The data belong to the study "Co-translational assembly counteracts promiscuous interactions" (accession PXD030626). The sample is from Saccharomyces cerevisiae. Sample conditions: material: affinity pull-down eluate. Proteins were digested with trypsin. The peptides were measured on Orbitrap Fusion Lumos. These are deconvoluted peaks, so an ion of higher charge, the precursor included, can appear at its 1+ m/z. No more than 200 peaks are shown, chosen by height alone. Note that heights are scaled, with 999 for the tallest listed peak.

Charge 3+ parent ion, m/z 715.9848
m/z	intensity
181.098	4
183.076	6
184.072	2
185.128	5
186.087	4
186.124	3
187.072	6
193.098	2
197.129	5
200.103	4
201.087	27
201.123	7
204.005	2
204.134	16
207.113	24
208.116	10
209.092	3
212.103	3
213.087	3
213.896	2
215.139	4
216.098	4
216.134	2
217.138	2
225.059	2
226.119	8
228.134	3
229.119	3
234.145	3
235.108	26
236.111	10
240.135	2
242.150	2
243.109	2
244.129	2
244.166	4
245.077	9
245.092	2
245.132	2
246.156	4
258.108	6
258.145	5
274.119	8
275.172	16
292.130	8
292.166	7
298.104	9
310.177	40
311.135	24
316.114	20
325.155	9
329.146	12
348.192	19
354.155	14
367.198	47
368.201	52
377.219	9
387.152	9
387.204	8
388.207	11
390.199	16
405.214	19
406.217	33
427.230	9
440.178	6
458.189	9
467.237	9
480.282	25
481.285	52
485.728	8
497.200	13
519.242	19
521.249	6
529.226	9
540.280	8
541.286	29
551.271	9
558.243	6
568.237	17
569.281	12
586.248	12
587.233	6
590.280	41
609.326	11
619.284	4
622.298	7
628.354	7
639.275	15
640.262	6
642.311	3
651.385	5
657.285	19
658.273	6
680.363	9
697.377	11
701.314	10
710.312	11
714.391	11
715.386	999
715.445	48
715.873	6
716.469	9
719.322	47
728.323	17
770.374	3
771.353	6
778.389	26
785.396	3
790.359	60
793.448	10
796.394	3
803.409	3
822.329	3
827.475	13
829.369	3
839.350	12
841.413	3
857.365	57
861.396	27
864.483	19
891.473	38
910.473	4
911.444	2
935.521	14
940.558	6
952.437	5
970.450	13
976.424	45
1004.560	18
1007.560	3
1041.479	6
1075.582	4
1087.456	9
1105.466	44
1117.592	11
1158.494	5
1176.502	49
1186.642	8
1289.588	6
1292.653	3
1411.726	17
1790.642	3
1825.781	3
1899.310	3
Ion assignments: [(204.13, "y2 +GK"), (275.17, "y3 +A"), (390.20, "y4 +D"), (519.24, "y5 +E"), (590.28, "y6 +A"), (719.32, "y7 +E"), (790.36, "y8 +A"), (861.40, "y9 +A"), (976.42, "y10 +D"), (1105.47, "y11 +E"), (1176.50, "y12 +A"), (1289.59, "y13 +I"), (201.09, "b2 +EA"), (329.15, "b3 +Q"), (586.25, "b6 +ADA"), (657.29, "b7 +A"), (728.32, "b8 +A"), (857.37, "b9 +E"), (970.45, "b10 +I"), (1041.48, "b11 +A"), (186.12, "y2-H2O"), (258.15, "y3-NH3"), (701.31, "y7-H2O"), (1087.46, "y11-H2O"), (1158.49, "y12-H2O"), (183.08, "b2-H2O"), (311.14, "b3-H2O"), (497.20, "b5-H2O"), (568.24, "b6-H2O"), (639.28, "b7-H2O"), (640.26, "b7-NH3"), (839.35, "b9-H2O"), (952.44, "b10-H2O"), (829.37, "a9"), (710.31, "parent-NH3^3+"), (185.13, "IA internal"), (187.07, "AD internal"), (200.10, "AQ internal"), (245.08, "ED internal"), (258.11, "ADA internal"), (298.10, "AED-H2O internal"), (316.11, "AED internal"), (387.15, "AEDA internal")]
Top candidate: EAQADAAAEIAEDAAEAEDAGK
Confidence: very strong
Elemental formula: C86H136N24O40; From protein: Suppressor protein STM1 (STM1, P39015); Protein positions: 122-143; Order taken from the database: E1-A2, A4-A6, G21-K22